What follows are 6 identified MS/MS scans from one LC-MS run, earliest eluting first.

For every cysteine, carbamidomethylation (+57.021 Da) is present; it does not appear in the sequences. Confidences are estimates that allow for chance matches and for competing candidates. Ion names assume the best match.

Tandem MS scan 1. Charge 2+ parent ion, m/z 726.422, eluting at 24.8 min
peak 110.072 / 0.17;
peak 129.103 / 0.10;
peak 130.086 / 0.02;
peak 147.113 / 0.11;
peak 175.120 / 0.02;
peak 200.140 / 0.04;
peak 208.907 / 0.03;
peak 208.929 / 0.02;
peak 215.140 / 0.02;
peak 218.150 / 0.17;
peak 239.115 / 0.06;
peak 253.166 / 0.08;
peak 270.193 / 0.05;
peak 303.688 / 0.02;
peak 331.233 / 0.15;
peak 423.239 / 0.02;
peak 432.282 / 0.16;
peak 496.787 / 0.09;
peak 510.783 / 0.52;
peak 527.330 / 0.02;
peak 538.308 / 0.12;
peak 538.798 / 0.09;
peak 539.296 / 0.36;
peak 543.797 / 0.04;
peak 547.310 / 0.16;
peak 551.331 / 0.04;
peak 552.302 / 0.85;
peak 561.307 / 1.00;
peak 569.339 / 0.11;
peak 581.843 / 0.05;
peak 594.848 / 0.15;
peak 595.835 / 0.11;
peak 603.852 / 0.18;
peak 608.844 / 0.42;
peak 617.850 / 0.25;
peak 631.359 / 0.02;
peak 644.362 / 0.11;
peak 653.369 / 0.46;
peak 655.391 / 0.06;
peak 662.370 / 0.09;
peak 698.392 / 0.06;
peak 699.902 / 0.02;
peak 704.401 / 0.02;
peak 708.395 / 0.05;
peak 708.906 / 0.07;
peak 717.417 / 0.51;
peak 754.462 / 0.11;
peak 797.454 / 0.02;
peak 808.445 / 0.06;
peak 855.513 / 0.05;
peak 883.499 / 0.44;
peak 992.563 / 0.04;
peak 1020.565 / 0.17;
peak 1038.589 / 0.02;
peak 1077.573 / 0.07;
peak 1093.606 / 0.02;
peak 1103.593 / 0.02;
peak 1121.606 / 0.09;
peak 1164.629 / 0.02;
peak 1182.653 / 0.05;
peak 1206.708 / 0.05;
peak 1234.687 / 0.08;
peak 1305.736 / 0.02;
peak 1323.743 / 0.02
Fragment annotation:
m/z 110.072: imm H
m/z 129.103: y1-H2O
m/z 130.086: y1-NH3
m/z 147.113: y1
m/z 200.140: y2-H2O
m/z 215.140: TI internal
m/z 218.150: y2
m/z 239.115: HT internal
m/z 253.166: b2-NH3
m/z 270.193: b2
m/z 331.233: y3
m/z 423.239: HTIA internal
m/z 432.282: y4
m/z 510.783: b9++
m/z 527.330: b5
m/z 551.331: y5-H2O
m/z 552.302: b10-H2O++
m/z 561.307: b10++
m/z 569.339: y5
m/z 608.844: b11-H2O++
m/z 617.850: b11++
m/z 644.362: b12-H2O++
m/z 653.369: b12++
m/z 655.391: b6
m/z 698.392: y6
m/z 717.417: precursor-H2O++
m/z 754.462: b7
m/z 797.454: y7
m/z 883.499: b8
m/z 992.563: a9
m/z 1020.565: b9
m/z 1038.589: y9
m/z 1093.606: a10
m/z 1103.593: b10-H2O
m/z 1121.606: b10
m/z 1164.629: y11-H2O
m/z 1182.653: y11
m/z 1234.687: b11
m/z 1305.736: b12
Hits:
1. LRGSLQVEHTIAK | confident, 99%
Bond coverage: 10 of 12
Neutral mass: 1450.829 Da

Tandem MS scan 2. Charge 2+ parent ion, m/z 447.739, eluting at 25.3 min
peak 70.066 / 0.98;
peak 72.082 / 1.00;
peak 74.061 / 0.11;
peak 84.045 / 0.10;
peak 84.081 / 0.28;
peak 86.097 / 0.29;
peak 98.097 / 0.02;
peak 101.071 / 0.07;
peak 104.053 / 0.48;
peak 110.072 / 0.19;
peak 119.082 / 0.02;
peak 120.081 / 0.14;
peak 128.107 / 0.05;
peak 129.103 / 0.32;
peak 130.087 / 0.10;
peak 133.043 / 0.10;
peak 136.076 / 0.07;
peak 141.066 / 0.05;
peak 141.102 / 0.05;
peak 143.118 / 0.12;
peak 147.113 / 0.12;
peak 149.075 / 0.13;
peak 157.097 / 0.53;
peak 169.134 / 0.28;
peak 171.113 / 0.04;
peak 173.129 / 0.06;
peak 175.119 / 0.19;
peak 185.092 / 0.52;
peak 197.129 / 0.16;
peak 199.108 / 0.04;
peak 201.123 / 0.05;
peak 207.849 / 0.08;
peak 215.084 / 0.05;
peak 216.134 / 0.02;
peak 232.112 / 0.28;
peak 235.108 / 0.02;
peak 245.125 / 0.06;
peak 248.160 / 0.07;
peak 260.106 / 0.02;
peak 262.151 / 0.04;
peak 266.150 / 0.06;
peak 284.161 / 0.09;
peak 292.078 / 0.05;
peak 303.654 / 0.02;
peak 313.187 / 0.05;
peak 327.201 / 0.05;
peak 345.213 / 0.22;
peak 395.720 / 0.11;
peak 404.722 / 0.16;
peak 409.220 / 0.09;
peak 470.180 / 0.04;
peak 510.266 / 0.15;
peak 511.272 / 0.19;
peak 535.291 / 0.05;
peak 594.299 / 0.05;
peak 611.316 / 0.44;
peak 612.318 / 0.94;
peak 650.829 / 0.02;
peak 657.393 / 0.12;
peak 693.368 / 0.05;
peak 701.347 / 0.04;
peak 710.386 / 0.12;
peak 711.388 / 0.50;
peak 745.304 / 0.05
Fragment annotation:
m/z 70.066: imm P
m/z 72.082: imm V
m/z 74.061: imm T
m/z 120.081: imm F
m/z 157.097: a2
m/z 169.134: PV-CO internal
m/z 173.129: VT-CO internal
m/z 175.119: y1
m/z 185.092: b2
m/z 197.129: PV internal
m/z 201.123: VT internal
m/z 235.108: FS internal
m/z 245.125: y2-NH3
m/z 262.151: y2
m/z 266.150: b3-H2O
m/z 284.161: b3
m/z 409.220: y3
m/z 510.266: y4
m/z 611.316: y5
m/z 710.386: y6
Hits:
1. SPVTTFSR | confident, 99%
Bond coverage: 6 of 7
Neutral mass: 893.463 Da

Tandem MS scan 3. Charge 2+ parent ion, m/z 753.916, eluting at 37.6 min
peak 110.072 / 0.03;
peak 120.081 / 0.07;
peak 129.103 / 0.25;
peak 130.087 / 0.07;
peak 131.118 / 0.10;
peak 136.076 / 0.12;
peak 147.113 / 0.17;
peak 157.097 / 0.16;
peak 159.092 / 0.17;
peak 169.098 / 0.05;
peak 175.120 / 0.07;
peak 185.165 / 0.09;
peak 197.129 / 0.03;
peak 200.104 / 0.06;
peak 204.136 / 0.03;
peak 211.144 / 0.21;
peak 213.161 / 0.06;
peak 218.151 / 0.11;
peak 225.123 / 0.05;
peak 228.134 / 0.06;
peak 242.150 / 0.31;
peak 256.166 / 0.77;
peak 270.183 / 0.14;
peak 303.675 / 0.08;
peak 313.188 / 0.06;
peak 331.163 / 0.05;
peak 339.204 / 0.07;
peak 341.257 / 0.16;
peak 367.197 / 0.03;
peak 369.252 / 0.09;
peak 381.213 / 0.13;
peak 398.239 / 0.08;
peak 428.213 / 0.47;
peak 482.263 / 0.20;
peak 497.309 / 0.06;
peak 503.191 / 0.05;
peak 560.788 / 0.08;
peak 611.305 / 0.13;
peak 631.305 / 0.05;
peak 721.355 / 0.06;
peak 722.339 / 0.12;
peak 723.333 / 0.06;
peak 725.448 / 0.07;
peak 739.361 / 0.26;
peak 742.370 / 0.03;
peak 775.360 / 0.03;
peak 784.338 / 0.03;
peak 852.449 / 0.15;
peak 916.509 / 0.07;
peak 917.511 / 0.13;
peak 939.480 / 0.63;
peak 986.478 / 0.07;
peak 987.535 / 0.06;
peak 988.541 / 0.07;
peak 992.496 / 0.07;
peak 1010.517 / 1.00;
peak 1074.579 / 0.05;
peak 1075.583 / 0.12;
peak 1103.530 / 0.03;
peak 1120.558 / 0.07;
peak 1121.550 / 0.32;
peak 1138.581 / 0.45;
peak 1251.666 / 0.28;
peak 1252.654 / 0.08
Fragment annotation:
m/z 129.103: a2
m/z 130.087: y1-NH3
m/z 136.076: imm Y
m/z 147.113: y1
m/z 157.097: b2
m/z 185.165: VL-CO internal
m/z 200.104: QA internal
m/z 213.161: VL internal
m/z 218.151: y2
m/z 242.150: LQ internal
m/z 256.166: b3
m/z 270.183: GVL internal
m/z 313.188: LQA internal
m/z 341.257: a4
m/z 369.252: b4
m/z 381.213: y3
m/z 398.239: GVLQ internal
m/z 482.263: y4
m/z 497.309: b5
m/z 560.788: y10-H2O++
m/z 611.305: y5
m/z 721.355: y6-H2O
m/z 722.339: y6-NH3
m/z 739.361: y6
m/z 852.449: y7
m/z 939.480: y8
m/z 992.496: y9-H2O
m/z 1010.517: y9
m/z 1120.558: y10-H2O
m/z 1121.550: y10-NH3
m/z 1138.581: y10
m/z 1251.666: y11
Hits:
1. VGVLQASIQETYAK | confident, 99%
Bond coverage: 12 of 13
Neutral mass: 1505.817 Da

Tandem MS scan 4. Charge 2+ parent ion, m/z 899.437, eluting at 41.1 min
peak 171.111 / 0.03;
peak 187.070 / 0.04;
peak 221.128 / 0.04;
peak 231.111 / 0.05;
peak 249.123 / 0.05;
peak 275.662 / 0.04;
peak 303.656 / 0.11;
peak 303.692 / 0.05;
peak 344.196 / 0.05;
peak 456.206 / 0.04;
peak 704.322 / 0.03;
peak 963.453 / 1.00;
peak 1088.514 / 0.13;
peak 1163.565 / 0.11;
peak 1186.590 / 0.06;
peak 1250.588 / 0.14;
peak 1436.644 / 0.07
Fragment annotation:
m/z 171.111: IG internal
m/z 187.070: GE internal
m/z 221.128: a2
m/z 231.111: b2-H2O
m/z 249.123: b2
m/z 344.196: b3-H2O
m/z 704.322: b7-H2O
m/z 963.453: y8
m/z 1163.565: y10
m/z 1250.588: y11
m/z 1436.644: y13
Hits:
1. FTIGESSIPETSLM[+15.9949]NR | fairly confident, 90%
Bond coverage: 5 of 15
Neutral mass: 1796.859 Da

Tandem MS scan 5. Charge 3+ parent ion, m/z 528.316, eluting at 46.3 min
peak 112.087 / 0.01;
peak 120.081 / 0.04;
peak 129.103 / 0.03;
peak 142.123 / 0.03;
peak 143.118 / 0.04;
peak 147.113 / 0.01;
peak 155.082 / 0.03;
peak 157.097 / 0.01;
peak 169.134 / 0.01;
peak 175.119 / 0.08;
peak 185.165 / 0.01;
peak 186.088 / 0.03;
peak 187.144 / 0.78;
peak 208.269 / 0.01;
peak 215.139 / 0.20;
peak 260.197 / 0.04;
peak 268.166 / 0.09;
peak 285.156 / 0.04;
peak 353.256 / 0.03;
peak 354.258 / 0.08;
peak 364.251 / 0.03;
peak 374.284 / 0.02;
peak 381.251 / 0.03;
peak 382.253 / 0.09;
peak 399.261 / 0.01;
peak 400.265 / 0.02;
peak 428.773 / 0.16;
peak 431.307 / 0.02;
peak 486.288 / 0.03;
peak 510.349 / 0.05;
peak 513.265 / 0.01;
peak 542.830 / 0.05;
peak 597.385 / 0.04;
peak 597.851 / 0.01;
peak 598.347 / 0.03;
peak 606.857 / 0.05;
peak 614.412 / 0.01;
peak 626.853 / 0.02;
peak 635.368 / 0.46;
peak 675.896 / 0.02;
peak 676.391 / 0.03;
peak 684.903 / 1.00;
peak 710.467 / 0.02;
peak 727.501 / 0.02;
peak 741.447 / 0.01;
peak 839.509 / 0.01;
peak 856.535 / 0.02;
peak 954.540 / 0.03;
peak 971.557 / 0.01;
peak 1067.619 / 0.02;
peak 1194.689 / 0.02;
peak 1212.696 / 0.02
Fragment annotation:
m/z 112.087: imm R-NH3
m/z 129.103: VG-CO internal
m/z 157.097: VG internal
m/z 175.119: y1
m/z 186.088: GQ internal
m/z 187.144: a2
m/z 215.139: b2
m/z 285.156: VGQ internal
m/z 364.251: y6++
m/z 428.773: y7++
m/z 486.288: y8++
m/z 542.830: y9++
m/z 597.385: y5-NH3
m/z 597.851: y10-H2O++
m/z 598.347: y10-NH3++
m/z 606.857: y10++
m/z 614.412: y5
m/z 626.853: y11-NH3++
m/z 635.368: y11++
m/z 675.896: y12-H2O++
m/z 676.391: y12-NH3++
m/z 684.903: y12++
m/z 710.467: y6-NH3
m/z 727.501: y6
m/z 741.447: y13++
m/z 839.509: y7-NH3
m/z 856.535: y7
m/z 954.540: y8-NH3
m/z 971.557: y8
m/z 1067.619: y9-NH3
m/z 1194.689: y10-H2O
m/z 1212.696: y10
Hits:
1. TIVGQLDELGLLRR | confident, 99%
Bond coverage: 10 of 13
Neutral mass: 1581.926 Da

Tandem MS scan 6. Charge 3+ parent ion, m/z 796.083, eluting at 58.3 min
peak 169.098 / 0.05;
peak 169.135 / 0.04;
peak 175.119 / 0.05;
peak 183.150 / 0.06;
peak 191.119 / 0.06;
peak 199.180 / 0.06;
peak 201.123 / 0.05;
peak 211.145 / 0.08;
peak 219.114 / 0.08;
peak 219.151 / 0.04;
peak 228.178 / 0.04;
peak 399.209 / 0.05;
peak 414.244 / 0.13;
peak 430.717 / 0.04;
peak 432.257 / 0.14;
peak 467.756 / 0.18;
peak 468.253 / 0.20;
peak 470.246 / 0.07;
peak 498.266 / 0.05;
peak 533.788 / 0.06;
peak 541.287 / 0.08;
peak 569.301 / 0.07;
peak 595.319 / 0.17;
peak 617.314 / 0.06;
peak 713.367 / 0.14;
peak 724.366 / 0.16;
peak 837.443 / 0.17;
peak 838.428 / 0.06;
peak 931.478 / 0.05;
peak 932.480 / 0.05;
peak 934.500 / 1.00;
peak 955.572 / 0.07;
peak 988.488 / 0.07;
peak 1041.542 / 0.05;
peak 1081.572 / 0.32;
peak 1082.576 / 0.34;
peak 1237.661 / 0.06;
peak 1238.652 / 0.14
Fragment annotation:
m/z 169.098: AP internal
m/z 175.119: y1
m/z 183.150: PL-CO internal
m/z 191.119: a2
m/z 201.123: LS internal
m/z 211.145: PL internal
m/z 219.114: b2
m/z 399.209: PAMV internal
m/z 414.244: y4-H2O
m/z 432.257: y4
m/z 467.756: y8++
m/z 468.253: y8++ isotope
m/z 470.246: PAMVA internal
m/z 541.287: y9++
m/z 595.319: y5
m/z 617.314: b6
m/z 724.366: y6
m/z 837.443: y7
m/z 931.478: b10
m/z 932.480: b10 isotope
m/z 934.500: y8
m/z 1081.572: y9
m/z 1082.576: y9 isotope
m/z 1237.661: y11
Hits:
1. FAPAMVASGVFAGVFPLEYGLSR | confident, 99%
Bond coverage: 11 of 22
Neutral mass: 2385.227 Da

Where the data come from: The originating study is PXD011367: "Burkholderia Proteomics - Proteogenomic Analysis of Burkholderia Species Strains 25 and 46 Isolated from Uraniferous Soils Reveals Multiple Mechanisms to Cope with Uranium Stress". Species sampled: Burkholderia sp. H5.7(2011). The sample: strain: SRS-46; genome: SAMN08567954; material: cells; treatment: untreated (no uranium); dose: 0 µM uranium; time: 1 day; medium: 4 M medium with 0.04% yeast extract. Proteolysis was carried out with trypsin. Measured on Q Exactive.